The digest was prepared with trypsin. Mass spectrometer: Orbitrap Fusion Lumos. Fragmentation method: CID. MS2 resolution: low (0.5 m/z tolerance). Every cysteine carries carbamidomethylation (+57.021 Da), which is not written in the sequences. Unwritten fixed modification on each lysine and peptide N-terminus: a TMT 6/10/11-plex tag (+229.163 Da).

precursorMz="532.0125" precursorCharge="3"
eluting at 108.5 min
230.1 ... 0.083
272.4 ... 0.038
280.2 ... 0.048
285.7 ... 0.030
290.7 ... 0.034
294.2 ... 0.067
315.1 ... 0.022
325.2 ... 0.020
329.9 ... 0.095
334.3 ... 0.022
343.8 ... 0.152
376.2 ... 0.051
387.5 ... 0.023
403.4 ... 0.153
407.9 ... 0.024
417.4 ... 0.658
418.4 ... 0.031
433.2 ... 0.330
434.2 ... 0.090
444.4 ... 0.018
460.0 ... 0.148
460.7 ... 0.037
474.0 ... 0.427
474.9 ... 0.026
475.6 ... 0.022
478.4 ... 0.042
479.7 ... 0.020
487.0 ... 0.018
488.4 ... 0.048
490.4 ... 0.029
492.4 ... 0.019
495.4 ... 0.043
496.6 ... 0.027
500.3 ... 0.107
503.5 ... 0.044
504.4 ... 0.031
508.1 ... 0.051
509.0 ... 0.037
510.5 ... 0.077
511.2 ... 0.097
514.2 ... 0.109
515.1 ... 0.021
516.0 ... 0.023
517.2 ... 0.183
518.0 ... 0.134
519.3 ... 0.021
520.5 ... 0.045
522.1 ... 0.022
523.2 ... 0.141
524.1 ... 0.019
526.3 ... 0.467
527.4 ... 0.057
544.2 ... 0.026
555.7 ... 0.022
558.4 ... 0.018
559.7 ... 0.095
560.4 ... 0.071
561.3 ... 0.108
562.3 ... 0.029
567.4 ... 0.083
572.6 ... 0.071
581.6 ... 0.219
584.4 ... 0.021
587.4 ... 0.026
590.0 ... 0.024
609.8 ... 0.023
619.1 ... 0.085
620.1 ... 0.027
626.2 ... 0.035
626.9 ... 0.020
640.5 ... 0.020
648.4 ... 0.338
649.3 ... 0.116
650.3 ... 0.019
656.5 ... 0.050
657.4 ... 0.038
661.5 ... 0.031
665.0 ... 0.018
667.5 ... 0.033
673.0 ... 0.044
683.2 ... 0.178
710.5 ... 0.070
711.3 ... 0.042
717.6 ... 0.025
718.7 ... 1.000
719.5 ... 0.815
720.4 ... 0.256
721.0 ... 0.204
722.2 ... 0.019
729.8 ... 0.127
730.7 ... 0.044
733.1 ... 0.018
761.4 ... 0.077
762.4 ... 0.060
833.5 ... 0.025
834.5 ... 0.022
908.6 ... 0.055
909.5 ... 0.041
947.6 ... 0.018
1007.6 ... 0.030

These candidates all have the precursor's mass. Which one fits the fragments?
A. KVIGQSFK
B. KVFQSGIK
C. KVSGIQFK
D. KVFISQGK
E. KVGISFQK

Choice D, KVFISQGK.

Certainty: 99%
Assigned peaks: b2^2 at 343.8; y1 at 376.2; b3^2 at 417.4; y2 at 433.2; y2 M+1 at 434.2; b4^2 at 474.0; b5^2 at 517.2; prec-H2O^3 at 526.3; y3 at 561.3; y3 M+1 at 562.3; b6^2 at 581.6; b1 at 587.4; y4 at 648.4; y4 M+1 at 649.3; y5 at 761.4; b3 at 833.5; y6 at 908.6; y7 at 1007.6